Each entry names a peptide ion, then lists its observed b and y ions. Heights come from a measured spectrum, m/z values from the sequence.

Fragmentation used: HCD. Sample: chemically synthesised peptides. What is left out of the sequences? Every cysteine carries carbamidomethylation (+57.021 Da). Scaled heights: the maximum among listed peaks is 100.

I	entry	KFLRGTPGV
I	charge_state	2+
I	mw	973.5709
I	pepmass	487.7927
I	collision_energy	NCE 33
118.086:16 "y1"
175.108:3 "y2"
272.160:96 "y3"
276.171:5 "b2"
352.216:7 "b6²⁺"
373.208:2 "y4"
389.255:2 "b3"
400.742:13 "b7²⁺"
429.253:21 "b8²⁺"
545.356:5 "b4"
586.331:10 "y6"
602.377:3 "b5"
699.415:64 "y7"
703.425:43 "b6"
846.483:100 "y8"
857.499:22 "b8"

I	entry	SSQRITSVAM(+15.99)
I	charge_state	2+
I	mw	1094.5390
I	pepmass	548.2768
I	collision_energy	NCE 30
166.053:99 "y1"
175.071:2 "b2"
237.090:100 "y2"
336.159:6 "y3"
380.701:3 "b7²⁺"
423.191:6 "y4"
430.235:1 "b8²⁺"
459.231:7 "b4"
465.754:2 "b9²⁺"
524.238:3 "y5"
572.315:7 "b5"
673.363:15 "b6"
760.395:23 "b7"
793.424:3 "y7"
859.463:81 "b8"
921.482:3 "y8"
930.500:71 "b9"

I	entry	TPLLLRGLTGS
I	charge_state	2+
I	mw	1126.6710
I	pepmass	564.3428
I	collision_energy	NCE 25
163.071:13 "y2"
199.108:26 "b2"
264.119:29 "y3"
312.192:43 "b3"
425.276:18 "b4"
432.787:13 "b8²⁺"
465.293:19 "y9²⁺"
483.311:40 "b9²⁺"
511.821:15 "b10²⁺"
513.819:100 "y10²⁺"
590.326:17 "y6"
694.461:13 "b6"
703.410:82 "y7"
816.494:53 "y8"
864.567:43 "b8"
929.578:50 "y9"
965.614:18 "b9"

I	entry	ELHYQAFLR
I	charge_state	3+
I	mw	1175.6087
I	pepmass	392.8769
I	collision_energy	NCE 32
175.119:49 "y1"
218.139:5 "y3²⁺"
288.203:96 "y2"
380.193:11 "b3"
435.271:100 "y3"
467.748:5 "y7²⁺"
506.309:45 "y4"
634.367:5 "y5"
671.315:3 "b5"
742.352:1 "b6"
797.430:9 "y6"

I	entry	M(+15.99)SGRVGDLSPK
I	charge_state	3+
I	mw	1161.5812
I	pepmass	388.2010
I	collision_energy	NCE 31
147.113:23 "y1"
166.102:3 "y3²⁺"
222.644:4 "y4²⁺"
235.075:2 "b2"
244.166:100 "y2"
331.198:41 "y3"
360.161:2 "b7²⁺"
436.253:2 "y8²⁺"
444.282:23 "y4"
464.764:20 "y9²⁺"
508.280:24 "y10²⁺"
559.309:6 "y5"
616.330:8 "y6"
715.398:3 "y7"
719.314:4 "b7"
832.398:2 "b8"